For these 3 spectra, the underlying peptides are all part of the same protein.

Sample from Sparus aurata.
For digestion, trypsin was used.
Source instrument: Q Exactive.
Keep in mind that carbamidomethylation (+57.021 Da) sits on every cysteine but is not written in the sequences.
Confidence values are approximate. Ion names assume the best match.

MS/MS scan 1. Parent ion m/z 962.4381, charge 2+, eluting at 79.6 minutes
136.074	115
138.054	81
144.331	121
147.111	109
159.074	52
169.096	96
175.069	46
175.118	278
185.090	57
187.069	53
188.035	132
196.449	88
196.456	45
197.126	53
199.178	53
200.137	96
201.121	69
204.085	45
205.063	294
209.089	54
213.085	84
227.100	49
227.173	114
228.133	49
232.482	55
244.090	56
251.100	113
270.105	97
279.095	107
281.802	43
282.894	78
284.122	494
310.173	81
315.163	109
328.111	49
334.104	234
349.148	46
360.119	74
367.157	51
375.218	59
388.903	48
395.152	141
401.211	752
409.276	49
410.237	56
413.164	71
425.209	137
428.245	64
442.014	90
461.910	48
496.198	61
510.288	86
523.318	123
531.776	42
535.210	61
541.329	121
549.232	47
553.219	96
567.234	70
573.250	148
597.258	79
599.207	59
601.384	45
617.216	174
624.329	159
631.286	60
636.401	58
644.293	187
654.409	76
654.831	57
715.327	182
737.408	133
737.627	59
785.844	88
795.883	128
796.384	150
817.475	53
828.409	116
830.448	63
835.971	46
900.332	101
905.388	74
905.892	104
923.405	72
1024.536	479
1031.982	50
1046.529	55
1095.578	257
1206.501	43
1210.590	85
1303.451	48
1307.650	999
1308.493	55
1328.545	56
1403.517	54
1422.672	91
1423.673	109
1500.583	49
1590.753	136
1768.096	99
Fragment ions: 175.118 y1 +R, 401.211 y3 +PE, 573.250 y5 +GD, 644.293 y6 +A, 715.327 y7 +A, 828.409 y8 +L, 1024.536 y10 +PV, 1095.578 y11 +A, 1210.590 y12 +D, 1307.650 y13 +P, 1422.672 y14 +D, 1590.753 y16 +PA, 795.883 y16++, 205.063 b2 +GM[Oxidation], 334.104 b3 +E, 617.216 b6 +PAD, 900.332 b9 +PDA, 270.105 b3-CH4SO, 367.157 b4-CH4SO, 553.219 b6-CH4SO, 599.207 b6-H2O, 159.074 AD-CO internal, 169.096 PA internal, 185.090 DP-CO internal, 187.069 AD internal, 197.126 PV internal, 209.089 EP-H2O internal, 213.085 DP internal, 227.100 EP internal, 244.090 AGD internal, 284.122 PAD internal, 328.111 DPD internal, 413.164 EPAD internal, 496.198 PADPD internal, 567.234 PADPDA internal, 796.384 y16++ iso1, 1423.673 y14 iso1
Best hit: GM[Oxidation]EPADPDAPVLAAGDPER
Confidence in the match: high
Runners-up: none

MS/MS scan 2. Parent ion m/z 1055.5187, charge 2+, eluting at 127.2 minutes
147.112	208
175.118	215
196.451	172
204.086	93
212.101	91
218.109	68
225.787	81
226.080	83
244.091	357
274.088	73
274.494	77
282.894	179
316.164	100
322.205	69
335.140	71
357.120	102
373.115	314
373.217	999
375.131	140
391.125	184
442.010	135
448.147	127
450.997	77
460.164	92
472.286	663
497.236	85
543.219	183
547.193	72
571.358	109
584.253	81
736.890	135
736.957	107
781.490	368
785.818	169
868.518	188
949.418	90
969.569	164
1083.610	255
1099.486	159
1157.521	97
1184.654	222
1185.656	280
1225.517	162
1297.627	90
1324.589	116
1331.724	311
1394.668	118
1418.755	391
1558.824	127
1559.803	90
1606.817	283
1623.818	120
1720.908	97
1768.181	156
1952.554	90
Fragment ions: 175.118 y1 +R, 373.217 y3 +PT, 472.286 y4 +V, 571.358 y5 +V, 781.490 y7 +PL, 868.518 y8 +S, 969.569 y9 +T, 1083.610 y10 +N, 1184.654 y11 +T, 1331.724 y12 +F, 1418.755 y13 +S, 1606.817 y15 +GM, 244.091 b2 +EN, 391.125 b3 +M[Oxidation], 226.080 b2-H2O, 373.115 b3-H2O, 497.236 b5-CH4SO, 543.219 b5-H2O, 1185.656 y11 iso1
Best hit: ENM[Oxidation]IGMSFTNTSPLVVPTR
Confidence in the match: high
Runners-up: none

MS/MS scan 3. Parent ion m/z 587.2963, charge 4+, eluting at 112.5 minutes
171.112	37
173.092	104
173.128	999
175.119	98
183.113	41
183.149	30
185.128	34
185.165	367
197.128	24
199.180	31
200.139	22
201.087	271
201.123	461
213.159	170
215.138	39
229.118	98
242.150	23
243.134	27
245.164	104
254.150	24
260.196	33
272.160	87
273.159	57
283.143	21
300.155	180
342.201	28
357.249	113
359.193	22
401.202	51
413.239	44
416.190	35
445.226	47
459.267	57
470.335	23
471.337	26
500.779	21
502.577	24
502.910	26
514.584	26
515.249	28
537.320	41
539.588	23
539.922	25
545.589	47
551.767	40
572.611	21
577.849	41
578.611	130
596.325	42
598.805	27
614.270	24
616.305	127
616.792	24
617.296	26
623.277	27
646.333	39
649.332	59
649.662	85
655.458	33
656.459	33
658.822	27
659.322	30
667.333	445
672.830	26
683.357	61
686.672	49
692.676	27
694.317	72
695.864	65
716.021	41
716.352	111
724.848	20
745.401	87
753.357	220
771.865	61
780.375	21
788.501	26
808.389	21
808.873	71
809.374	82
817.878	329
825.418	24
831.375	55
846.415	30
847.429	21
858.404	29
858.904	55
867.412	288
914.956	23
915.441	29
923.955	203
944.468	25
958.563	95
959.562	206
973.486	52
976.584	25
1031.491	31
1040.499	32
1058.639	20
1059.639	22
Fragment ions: 175.119 y1 +R, 459.267 y4 +GLN, 596.325 y5 +H, 683.357 y6 +S, 846.415 y7 +Y, 1040.499 y9 +GH, 598.805 y10++ +R, 667.333 y11++ +H, 445.226 y11+++, 724.848 y12++ +D, 753.357 y13++ +G, 502.577 y13+++, 817.878 y14++ +E, 545.589 y14+++, 867.412 y15++ +V, 578.611 y15+++, 923.955 y16++ +L, 616.305 y16+++, 973.486 y17++ +V, 649.332 y17+++, 716.021 y19+++ +AE, 201.123 b2 +SL, 272.160 b3 +A, 401.202 b4 +E, 686.672 b19+++, 658.822 y11-NH3++, 808.873 y14-H2O++, 858.404 y15-H2O++, 858.904 y15-NH3++, 914.956 y16-H2O++, 915.441 y16-NH3++, 183.113 b2-H2O, 254.150 b3-H2O, 173.128 a2, 171.112 GL internal, 173.092 AE-CO internal, 185.128 LA internal, 185.165 VL-CO internal, 201.087 AE internal, 213.159 VL internal, 229.118 EV internal, 300.155 AEV internal, 342.201 EVL internal, 413.239 LAEV internal, 502.910 y13+++ iso1, 649.662 y17+++ iso1, 659.322 y11-NH3++ iso1, 809.374 y14-H2O++ iso1
Best hit: SLAEVLVEGDHRGHYSHGLNR
Confidence in the match: high
Runners-up: none

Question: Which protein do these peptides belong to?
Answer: Uncharacterized oxidoreductase YjmC-like (LOC115587339, A0A671UD72).

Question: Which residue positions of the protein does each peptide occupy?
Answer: SLAEVLVEGDHRGHYSHGLNR (31-51), ENMIGMSFTNTSPLVVPTR (133-151), GMEPADPDAPVLAAGDPER (301-319).

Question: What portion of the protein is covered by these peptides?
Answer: 59 out of 362 residues (16%).